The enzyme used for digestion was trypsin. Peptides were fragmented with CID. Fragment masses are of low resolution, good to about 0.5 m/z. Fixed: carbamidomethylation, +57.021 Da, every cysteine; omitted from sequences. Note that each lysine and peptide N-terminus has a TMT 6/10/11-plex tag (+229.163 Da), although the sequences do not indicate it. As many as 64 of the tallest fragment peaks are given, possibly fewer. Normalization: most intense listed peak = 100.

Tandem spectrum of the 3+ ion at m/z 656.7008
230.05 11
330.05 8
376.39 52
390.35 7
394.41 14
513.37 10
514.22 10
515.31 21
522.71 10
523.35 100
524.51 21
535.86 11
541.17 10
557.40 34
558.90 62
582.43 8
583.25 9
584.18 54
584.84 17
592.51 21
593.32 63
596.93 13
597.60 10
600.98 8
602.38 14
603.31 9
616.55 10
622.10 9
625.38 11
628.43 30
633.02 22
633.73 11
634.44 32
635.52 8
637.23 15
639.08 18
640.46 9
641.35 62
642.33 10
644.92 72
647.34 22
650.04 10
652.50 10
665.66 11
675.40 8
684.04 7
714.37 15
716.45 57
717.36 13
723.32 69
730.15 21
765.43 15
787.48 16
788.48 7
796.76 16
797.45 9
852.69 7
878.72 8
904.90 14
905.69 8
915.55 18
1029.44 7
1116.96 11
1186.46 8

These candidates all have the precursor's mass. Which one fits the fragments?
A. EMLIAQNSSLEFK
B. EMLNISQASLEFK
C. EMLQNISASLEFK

EMLIAQNSSLEFK, candidate A.

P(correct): 99%
Annotation: 376.39 y1, 515.31 b7(2+), 523.35 y2, 524.51 y2 M+1, 558.90 b8(2+), 593.32 b9-H2O(2+), 602.38 b9(2+), 634.44 y3-H2O, 635.52 y3-H2O M+1, 652.50 y3, 714.37 b11-H2O(2+), 716.45 b4, 717.36 b4 M+1, 723.32 b11(2+), 765.43 y4, 787.48 b5, 788.48 b5 M+1, 852.69 y5, 915.55 b6, 1029.44 b7